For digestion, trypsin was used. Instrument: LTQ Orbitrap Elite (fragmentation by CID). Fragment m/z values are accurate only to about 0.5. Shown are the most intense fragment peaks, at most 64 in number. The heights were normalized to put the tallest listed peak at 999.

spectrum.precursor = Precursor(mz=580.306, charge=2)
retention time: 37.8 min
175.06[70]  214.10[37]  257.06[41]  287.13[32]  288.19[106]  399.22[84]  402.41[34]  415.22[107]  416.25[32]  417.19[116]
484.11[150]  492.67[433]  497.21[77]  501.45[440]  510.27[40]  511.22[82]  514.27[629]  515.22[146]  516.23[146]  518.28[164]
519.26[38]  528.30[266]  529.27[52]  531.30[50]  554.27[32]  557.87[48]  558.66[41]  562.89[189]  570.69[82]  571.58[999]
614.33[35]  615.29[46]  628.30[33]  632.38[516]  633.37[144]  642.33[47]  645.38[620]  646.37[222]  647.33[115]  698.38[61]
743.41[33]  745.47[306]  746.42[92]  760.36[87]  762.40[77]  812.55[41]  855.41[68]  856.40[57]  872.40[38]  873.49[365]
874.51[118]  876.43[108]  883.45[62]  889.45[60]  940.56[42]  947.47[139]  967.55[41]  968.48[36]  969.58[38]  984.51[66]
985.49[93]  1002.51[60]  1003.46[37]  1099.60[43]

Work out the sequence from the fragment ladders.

Neutral mass 1158.597 Da (precursor m/z 580.306, 2+).

y ions in order from the C-terminus, measured from water plus a proton (19.018):
y1 175.06: +156.04 = R
y2 288.19: +113.13 = L/I
y3 417.19: +129.00 = E
y4 518.28: +101.09 = T
y5 632.38: +114.10 = N
y6 745.47: +113.09 = L/I
y7 873.49: +128.02 = K/Q
Last y ion to MH+: 286.11 = a gap that this step does not resolve

b ladder as read from the N-terminus, with a proton (1.007) as the base:
b 287.13: +286.12 = a gap that this step does not resolve
b 415.22: +128.09 = K/Q
b 528.30: +113.08 = L/I
b 642.33: +114.03 = N
b 743.41: +101.08 = T
b 872.40: +128.99 = E
b 985.49: +113.09 = L/I
Going from the last b ion to the whole peptide (MH+ minus water): 156.10 = R

Putting the steps together: [286.12 Da](K/Q)LNTELR. This is not a full sequence. L is written for L/I.

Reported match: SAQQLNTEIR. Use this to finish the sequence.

SAQ accounts for the 286.12 gap (calc. 286.128).
Calculated mass 1158.599 Da; observed 1158.597 Da.

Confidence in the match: 0.99
Ions assigned:
ion	m/z
y1	175.06
y2	288.19
y3	417.19
y4	518.28
y5	632.38
y6	745.47
y7	873.49
y8++	501.45
b3	287.13
b4	415.22
b5	528.30
b6	642.33
b7	743.41
b8	872.40
b9	985.49
y3-H2O	399.22
y5-NH3	615.29
y8-NH3	984.51
b5-H2O	510.27
b5-NH3	511.22
b9-H2O	967.55
prec-H2O++	571.58
b4 13C	416.25
y4 13C	519.26
b5 13C	529.27
y5 13C	633.37
y6 13C	746.42
y7 13C	874.51